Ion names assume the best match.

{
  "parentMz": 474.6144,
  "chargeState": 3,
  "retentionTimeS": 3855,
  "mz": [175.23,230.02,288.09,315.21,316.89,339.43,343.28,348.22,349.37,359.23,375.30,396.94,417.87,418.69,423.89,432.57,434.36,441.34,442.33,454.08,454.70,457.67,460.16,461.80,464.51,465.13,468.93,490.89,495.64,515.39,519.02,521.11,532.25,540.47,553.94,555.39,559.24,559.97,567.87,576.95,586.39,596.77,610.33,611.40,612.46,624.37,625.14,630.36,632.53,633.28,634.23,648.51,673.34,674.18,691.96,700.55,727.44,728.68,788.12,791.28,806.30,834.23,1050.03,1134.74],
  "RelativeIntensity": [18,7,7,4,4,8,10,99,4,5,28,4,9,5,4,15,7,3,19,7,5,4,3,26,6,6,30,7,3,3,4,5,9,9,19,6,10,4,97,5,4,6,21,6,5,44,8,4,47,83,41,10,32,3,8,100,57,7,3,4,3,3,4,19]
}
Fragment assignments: {"y1 +R": 175.23, "y2 +I": 288.09, "y3 +A": 359.23, "y5 +SL": 559.24, "y6 +N": 673.34, "y8++ +GD[Cation:Na]": 434.36, "y9++ +L": 490.89, "y10++ +V": 540.47, "b1 +[TMT6plex]-L": 343.28, "b2 +V": 442.33, "b3 +L": 555.39, "b5++ +GD[Cation:Na]": 375.30, "b6++ +N": 432.57, "b8++ +SL": 532.25, "b9 +A": 1134.74, "b9++": 567.87, "b10++ +I": 624.37, "a1": 315.21, "p-H2O+++": 468.93, "y6 isotope": 674.18}
What it could be:
1) [TMT6plex]-LVLGDNSLAIR with a sodium ion in place of a proton (+21.982 Da); the site is not settled, probability 40%

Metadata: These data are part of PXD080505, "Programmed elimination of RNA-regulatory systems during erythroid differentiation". Organisms in this study: Homo sapiens and Mus musculus. Recorded for this sample: material: sorted blood reticulocytes; method: TMT multiplexed, SPS-MS3 with FAIMS; fraction: BPRP fraction 01. Proteins were proteolysed with trypsin. The technique used to fragment the peptides was CID. Low-resolution MS/MS; allow 0.5 m/z on fragment masses.